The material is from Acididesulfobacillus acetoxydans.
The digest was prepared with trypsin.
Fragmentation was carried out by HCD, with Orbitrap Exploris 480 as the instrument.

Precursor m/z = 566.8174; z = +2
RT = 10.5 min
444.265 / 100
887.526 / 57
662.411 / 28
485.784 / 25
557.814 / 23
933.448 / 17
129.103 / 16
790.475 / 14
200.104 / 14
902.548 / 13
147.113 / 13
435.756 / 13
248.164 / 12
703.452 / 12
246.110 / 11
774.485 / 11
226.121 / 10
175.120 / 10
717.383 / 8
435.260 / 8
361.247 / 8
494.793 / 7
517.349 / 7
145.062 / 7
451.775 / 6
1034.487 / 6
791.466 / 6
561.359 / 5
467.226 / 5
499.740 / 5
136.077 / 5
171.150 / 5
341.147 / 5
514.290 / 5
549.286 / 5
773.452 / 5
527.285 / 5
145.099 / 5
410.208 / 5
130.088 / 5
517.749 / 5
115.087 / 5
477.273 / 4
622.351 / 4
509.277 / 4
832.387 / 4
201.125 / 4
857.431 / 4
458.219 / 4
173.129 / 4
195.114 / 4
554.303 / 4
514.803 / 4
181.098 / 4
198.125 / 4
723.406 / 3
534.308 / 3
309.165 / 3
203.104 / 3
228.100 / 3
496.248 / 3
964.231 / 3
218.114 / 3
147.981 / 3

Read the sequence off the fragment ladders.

Precursor m/z 566.8174, charge 2+, neutral mass 1131.620 Da.

y ladder from the C-terminus, baseline water + proton = 19.018:
y1 147.113: +128.095 = K
y2 248.164: +101.051 = T
y3 361.247: +113.083 = L/I
y5 561.359: +200.112 = a gap that may be L/I + S, or T + V (this step gives no order)
y6 662.411: +101.052 = T
y7 790.475: +128.064 = Q
y8 887.526: +97.051 = P
From the final y ion to the whole peptide (MH+): 245.10 = a gap that may be M + N (this step gives no order)

Stepping through the b ions from the N-terminus, beginning from a proton (1.007):
b2 145.062: +144.055 = a gap that may be G + S (this step gives no order)
b3 246.110: +101.048 = T

That gives <144.055>TPQT<200.112>LTK; these steps do not settle the rest. Each L may be isoleucine.

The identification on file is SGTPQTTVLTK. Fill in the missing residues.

The gap of 144.055 is SG, calculated 144.053.
The gap of 200.112 is TV, calculated 200.116.
Peptide mass: 1131.614 Da (calculated).

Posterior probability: 99%
Fragment ions: 129.103 [y1-H2O] | 130.088 [y1-NH3] | 145.062 [b2] | 147.113 [y1] | 173.129 [int. TV-CO] | 198.125 [int. PQ-CO] | 201.125 [int. TV] | 203.104 [int. TT] | 218.114 [a3] | 226.121 [int. PQ] | 228.100 [b3-H2O] | 246.110 [b3] | 248.164 [y2] | 361.247 [y3] | 435.260 [y8-H2O^2+] | 435.756 [y8-NH3^2+] | 444.265 [y8^2+] | 485.784 [y9-H2O^2+] | 494.793 [y9^2+] | 514.290 [y10-H2O^2+] | 527.285 [int. PQTTV] | 557.814 [prec-H2O^2+] | 561.359 [y5] | 662.411 [y6] | 773.452 [y7-NH3] | 790.475 [y7] | 887.526 [y8]